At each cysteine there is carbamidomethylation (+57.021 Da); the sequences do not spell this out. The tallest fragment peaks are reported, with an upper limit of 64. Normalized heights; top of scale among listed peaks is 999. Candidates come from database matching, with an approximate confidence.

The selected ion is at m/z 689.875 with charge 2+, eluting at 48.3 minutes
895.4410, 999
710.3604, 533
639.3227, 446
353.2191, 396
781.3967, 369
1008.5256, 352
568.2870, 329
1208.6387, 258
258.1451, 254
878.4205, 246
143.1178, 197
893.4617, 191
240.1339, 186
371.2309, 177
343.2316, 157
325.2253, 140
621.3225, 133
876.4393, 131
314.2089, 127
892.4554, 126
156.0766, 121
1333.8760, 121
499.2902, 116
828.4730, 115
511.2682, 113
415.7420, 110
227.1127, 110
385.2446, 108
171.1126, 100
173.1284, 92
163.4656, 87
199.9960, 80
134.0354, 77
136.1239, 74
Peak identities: [(143.1178, "a2"), (156.0766, "y1"), (171.1126, "b2"), (227.1127, "y2"), (240.1339, "b3-H2O"), (258.1451, "b3"), (314.2089, "int SLL"), (353.2191, "b4-H2O"), (371.2309, "b4"), (511.2682, "y5"), (568.2870, "y6"), (639.3227, "y7"), (710.3604, "y8"), (781.3967, "y9"), (878.4205, "y10-NH3"), (895.4410, "y10"), (1008.5256, "y11"), (1208.6387, "y13")]
Best match: AVSLLNAAAGNGIAH (confident, 99%)
Chemical formula: C59H99N19O19
Calculated monoisotopic mass: 1377.7365 Da
Intensity explained: 74%
Bonds covered: 11 of 14
Source protein: Uncharacterized protein (FEAC_24950, A0A0D8FU75)
Position in protein: 127-141
Measured neutral mass: 1377.735 Da
Specificity: one end was not made by the enzyme

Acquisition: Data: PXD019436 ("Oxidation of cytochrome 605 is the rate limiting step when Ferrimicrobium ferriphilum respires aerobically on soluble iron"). The sample was taken from Ferrimicrobium acidiphilum DSM 19497. Conditions of this sample: strain: DSM 19497; material: cells. The proteins were cleaved with trypsin. Peptides were fragmented with HCD and the spectra were recorded on Orbitrap Fusion.